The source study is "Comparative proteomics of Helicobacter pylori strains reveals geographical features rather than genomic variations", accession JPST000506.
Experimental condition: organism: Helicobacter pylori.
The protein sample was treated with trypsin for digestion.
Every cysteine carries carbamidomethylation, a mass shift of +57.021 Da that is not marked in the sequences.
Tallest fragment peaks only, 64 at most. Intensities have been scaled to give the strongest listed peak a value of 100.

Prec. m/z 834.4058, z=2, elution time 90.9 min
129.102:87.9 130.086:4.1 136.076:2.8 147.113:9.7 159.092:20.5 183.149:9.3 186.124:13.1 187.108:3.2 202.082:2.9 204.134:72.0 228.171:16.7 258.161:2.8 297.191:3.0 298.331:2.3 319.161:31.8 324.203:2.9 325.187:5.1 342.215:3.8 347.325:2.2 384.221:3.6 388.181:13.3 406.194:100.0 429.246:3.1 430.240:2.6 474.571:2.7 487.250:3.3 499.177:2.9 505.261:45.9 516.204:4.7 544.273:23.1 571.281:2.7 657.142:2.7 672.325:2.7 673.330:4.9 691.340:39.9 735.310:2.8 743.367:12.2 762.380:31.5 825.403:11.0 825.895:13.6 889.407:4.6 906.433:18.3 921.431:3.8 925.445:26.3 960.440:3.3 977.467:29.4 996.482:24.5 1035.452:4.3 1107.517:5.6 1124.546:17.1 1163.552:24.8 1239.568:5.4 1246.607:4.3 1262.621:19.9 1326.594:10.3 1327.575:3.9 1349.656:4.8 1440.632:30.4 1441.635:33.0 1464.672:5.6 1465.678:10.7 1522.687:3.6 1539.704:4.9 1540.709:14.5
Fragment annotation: 147.113 = y1, 204.134 = y2, 319.161 = y3, 406.194 = y4, 505.261 = y5, 691.340 = y6, 762.380 = y7, 925.445 = y8, 996.482 = y9, 1124.546 = y10, 1239.568 = y11, 1326.594 = y12, 1440.632 = y13, 1539.704 = y14, 228.171 = b2, 342.215 = b3, 429.246 = b4, 544.273 = b5, 672.325 = b6, 743.367 = b7, 906.433 = b8, 977.467 = b9, 1163.552 = b10, 1262.621 = b11, 1349.656 = b12, 1464.672 = b13, 129.102 = y1-H2O, 130.086 = y1-NH3, 186.124 = y2-H2O, 187.108 = y2-NH3, 388.181 = y4-H2O, 487.250 = y5-H2O, 673.330 = y6-H2O, 1107.517 = y10-NH3, 1522.687 = y14-NH3, 324.203 = b3-H2O, 325.187 = b3-NH3, 889.407 = b8-NH3, 960.440 = b9-NH3, 825.403 = p-H2O 2+, 825.895 = p-NH3 2+, 202.082 = int NS, 136.076 = immonium Y, 159.092 = immonium W, 1441.635 = y13 13C
Ranking:
  KVNSDQAYAWVSDGK	confident
PTMs: none; Elemental formula: C73H110N20O25; Monoisotopic mass: 1666.7951 Da; Precursor mass error: +1.2 ppm; Explained intensity: 91%; Source protein: Chaperone protein HtpG (htpG, P56116); Residues the ladder does not order: none